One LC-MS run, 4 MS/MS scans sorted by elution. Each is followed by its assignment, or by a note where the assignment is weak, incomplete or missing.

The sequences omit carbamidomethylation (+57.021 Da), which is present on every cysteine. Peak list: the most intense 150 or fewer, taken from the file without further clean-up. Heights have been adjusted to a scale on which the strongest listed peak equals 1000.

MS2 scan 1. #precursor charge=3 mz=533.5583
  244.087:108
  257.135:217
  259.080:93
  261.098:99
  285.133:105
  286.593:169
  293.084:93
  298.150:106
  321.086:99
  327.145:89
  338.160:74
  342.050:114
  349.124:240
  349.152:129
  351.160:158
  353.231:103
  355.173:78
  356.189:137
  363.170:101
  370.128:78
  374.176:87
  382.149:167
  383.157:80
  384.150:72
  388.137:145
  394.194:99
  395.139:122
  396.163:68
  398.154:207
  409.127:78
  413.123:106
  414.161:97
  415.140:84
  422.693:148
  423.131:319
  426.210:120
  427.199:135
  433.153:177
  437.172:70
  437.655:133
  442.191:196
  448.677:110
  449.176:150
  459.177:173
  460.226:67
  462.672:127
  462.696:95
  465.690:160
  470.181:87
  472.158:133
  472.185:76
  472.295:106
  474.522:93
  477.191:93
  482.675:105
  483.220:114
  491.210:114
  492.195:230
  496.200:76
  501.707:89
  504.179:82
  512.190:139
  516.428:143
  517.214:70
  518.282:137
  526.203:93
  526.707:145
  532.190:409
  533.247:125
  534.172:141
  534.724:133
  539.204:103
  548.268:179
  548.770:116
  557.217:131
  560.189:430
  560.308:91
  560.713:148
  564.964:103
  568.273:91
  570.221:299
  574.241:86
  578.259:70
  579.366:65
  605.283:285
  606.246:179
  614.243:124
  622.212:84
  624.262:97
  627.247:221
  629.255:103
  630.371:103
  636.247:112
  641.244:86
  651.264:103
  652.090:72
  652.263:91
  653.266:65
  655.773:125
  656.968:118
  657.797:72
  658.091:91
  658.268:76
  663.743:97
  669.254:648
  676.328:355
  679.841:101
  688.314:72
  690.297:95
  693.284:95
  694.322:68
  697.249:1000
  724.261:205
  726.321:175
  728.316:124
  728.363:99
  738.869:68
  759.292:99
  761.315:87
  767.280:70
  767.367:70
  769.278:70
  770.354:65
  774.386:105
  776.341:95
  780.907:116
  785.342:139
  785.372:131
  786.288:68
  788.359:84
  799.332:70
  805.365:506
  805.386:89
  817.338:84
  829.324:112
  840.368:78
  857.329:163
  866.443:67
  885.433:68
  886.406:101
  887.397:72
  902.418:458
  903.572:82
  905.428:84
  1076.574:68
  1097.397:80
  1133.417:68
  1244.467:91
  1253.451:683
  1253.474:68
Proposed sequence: HFDCHPEAGSDQAK (confident, 99%)
Mods: only the fixed ones
Calculated mass: 1597.6580 Da
Bonds covered: 8 of 13
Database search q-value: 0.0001
Peak identities:
257.135: a2
285.133: b2
349.124: b5^2
382.149: b3-18
413.123: internal DCH
423.131: internal FDC
442.191: internal PEAGS
526.203: b9^2
548.268: y5
557.217: internal PEAGSD
560.189: b4
560.713: b10-18^2
605.283: y6
627.247: b11^2
669.254: a5
676.328: y7
697.249: b5
805.365: y8
902.418: y9
1253.451: b11

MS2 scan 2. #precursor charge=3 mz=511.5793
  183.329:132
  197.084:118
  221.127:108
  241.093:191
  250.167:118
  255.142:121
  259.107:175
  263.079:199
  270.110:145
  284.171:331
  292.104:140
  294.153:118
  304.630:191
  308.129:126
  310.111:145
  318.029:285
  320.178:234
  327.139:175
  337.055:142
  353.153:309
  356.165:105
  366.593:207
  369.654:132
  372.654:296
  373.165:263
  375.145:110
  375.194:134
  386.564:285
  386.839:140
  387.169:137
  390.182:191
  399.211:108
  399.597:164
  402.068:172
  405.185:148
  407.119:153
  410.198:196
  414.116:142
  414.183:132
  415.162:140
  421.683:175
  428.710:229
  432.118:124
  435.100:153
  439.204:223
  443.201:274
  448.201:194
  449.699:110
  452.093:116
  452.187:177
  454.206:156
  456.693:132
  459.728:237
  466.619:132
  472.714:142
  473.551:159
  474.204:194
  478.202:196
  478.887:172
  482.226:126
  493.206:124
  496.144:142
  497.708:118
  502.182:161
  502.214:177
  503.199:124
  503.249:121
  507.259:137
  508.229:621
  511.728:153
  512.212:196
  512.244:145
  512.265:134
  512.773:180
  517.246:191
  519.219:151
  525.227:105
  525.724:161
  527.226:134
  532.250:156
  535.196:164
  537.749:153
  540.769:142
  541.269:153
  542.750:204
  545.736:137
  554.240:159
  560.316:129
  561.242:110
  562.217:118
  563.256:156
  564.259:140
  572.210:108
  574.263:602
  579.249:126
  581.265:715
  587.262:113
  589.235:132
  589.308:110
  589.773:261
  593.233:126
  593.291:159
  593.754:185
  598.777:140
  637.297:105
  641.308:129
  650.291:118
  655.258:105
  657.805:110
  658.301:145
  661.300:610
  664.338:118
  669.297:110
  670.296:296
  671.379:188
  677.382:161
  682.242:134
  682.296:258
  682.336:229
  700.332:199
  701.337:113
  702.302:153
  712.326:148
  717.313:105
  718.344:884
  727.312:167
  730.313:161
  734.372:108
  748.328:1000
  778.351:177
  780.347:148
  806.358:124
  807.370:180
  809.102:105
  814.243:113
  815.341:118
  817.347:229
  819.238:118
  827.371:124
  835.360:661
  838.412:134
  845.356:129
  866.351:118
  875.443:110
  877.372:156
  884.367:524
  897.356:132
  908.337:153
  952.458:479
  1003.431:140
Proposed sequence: VTHDGAPHEASFHK (fairly confident, 90%)
Mods: none
Calculated mass: 1531.7168 Da
Bonds covered: 6 of 13
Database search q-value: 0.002
Peak identities:
284.171: y2
310.111: internal HDG
320.178: b3-18
443.201: internal ASFH
472.714: b9^2
503.249: y9-18^2
508.229: b10^2
532.250: y10-17^2
540.769: y10^2
541.269: y10^2 isotope
542.750: b11-18^2
563.256: b6-18
581.265: b6
589.308: y5
589.773: y11-17^2
657.805: y12-18^2
658.301: y12-17^2
669.297: internal PHEASF
700.332: y6-18
701.337: y6-18 isotope
718.344: y6
952.458: y8

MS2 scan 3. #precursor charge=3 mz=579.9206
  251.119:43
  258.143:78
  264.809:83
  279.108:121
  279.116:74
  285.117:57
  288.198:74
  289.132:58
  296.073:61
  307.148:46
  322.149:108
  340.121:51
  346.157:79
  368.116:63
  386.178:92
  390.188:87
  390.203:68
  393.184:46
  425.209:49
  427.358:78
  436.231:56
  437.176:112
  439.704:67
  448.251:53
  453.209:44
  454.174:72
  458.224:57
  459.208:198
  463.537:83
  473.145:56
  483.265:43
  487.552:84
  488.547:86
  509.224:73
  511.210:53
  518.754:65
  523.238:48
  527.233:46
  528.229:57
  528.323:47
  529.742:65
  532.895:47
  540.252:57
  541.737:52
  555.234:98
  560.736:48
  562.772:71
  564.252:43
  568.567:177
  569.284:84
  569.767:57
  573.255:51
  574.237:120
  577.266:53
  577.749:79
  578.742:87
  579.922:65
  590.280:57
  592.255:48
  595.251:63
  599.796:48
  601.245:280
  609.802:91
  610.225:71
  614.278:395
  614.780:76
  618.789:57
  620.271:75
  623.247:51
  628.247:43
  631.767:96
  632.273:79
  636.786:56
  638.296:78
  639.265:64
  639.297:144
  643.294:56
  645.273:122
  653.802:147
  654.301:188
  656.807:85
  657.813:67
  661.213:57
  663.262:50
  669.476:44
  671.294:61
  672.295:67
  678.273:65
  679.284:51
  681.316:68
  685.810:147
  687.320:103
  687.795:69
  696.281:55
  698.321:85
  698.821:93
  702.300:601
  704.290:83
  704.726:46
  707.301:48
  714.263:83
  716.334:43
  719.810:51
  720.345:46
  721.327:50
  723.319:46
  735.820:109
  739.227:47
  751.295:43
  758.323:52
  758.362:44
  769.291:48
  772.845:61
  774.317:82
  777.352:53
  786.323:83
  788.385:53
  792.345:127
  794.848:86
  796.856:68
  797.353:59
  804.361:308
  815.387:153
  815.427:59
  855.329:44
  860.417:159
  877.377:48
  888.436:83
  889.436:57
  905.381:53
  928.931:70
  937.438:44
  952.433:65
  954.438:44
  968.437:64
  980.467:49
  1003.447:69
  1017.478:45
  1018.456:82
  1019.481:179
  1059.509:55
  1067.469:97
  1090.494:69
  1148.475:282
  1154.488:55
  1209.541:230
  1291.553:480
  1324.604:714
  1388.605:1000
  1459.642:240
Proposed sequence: MFAPHSDHITFM(+15.99)CK (confident, 99%)
Mods: oxidation on M12
Calculated mass: 1736.7473 Da
Bonds covered: 11 of 13
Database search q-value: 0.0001
Peak identities:
251.119: a2
279.116: b2
289.132: y2-18
307.148: y2
322.149: internal PHS
393.184: internal APHS
437.176: internal PHSD
453.209: internal SDHI
454.174: y3
463.537: y11^3
574.237: parent-17^3
577.749: y9^2
579.922: parent^3
601.245: y4
638.296: y5-64
671.294: b6
685.810: y11-18^2
687.320: internal PHSDHI
702.300: y5
707.301: b12-18^2
721.327: y12-18^2
758.323: a7
786.323: b7
794.848: y13-18^2
815.387: y6
888.436: y7-64
889.436: y7-64 isotope
905.381: b8-18
952.433: y7
1018.456: b9-18
1067.469: y8
1090.494: y9-64
1154.488: y9
1291.553: y10
1324.604: y11-64
1388.605: y11
1459.642: y12

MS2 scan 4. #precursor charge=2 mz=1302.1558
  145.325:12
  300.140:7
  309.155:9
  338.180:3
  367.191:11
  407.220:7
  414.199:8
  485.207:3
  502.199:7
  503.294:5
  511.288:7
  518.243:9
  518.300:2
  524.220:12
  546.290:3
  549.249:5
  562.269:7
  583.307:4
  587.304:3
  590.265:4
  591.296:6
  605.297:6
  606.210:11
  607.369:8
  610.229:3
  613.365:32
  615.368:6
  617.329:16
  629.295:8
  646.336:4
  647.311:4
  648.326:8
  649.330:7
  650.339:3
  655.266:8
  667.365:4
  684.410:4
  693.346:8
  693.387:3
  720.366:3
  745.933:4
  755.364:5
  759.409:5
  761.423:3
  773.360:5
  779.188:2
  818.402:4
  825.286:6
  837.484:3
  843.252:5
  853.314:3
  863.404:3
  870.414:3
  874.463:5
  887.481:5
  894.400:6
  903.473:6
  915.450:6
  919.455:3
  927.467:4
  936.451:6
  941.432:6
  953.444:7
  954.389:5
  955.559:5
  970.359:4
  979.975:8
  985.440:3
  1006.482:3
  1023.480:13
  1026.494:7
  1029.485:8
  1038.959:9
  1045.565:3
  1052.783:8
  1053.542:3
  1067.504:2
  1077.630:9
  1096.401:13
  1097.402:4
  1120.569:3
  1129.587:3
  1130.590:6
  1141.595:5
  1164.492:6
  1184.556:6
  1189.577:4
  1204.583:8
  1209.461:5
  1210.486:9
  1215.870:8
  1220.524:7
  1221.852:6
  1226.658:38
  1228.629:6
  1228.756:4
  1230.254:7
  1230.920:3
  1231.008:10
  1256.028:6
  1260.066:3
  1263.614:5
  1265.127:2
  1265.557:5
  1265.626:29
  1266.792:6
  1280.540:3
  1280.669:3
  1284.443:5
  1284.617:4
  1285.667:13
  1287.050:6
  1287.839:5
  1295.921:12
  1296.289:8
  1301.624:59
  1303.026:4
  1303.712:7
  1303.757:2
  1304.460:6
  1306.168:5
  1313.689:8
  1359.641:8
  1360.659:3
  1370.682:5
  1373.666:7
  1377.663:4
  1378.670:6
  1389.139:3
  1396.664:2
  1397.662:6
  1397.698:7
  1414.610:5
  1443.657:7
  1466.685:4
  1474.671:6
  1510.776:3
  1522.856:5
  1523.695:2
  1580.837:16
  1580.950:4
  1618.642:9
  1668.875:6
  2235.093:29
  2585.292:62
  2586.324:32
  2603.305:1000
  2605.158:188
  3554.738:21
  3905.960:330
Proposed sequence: LLSGFMADTSPLGSPPNSFAPLVER (tentative, 60%)
Peak identities:
518.300: b5
613.365: y5
667.365: y6-17
684.410: y6
720.366: b7
936.451: b9
1023.480: b10
1129.587: y10
1226.658: y11
1313.689: y12
1359.641: b14-18
1370.682: y13
1377.663: b14
1378.670: b14 isotope
1580.837: y15
2603.305: parent

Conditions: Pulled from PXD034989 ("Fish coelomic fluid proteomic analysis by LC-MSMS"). Peptides were produced with trypsin as the protease. Mass spectrometer used: timsTOF Pro.